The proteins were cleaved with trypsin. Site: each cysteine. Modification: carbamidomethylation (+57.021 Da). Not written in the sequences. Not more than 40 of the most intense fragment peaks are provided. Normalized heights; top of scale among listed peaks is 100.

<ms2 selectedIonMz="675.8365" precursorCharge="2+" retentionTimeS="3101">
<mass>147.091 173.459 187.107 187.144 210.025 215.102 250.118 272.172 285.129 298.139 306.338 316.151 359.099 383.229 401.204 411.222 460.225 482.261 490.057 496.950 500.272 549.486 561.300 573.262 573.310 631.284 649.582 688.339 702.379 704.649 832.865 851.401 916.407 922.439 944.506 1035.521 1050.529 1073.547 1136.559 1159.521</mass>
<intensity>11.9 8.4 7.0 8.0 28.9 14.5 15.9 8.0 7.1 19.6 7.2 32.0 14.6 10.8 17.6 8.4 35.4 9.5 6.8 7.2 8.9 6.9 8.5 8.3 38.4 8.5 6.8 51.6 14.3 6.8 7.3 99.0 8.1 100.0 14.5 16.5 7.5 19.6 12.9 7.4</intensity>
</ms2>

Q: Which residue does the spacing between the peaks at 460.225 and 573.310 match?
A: A difference of 113.085 is observed; it matches leucine or isoleucine (L/I), residue mass 113.084.

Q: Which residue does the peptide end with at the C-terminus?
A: R (arginine).

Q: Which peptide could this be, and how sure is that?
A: VDTLAYDIGNNR 99%

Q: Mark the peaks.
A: 460.225 is y4, 573.310 is y5, 688.339 is y6, 851.401 is y7, 922.439 is y8, 1035.521 is y9, 1136.559 is y10, 215.102 is b2, 316.151 is b3, 500.272 is b5, 298.139 is b3-H2O, 411.222 is b4-H2O, 482.261 is b5-H2O, 1159.521 is b11-NH3, 187.107 is a2, 401.204 is internal-DTLA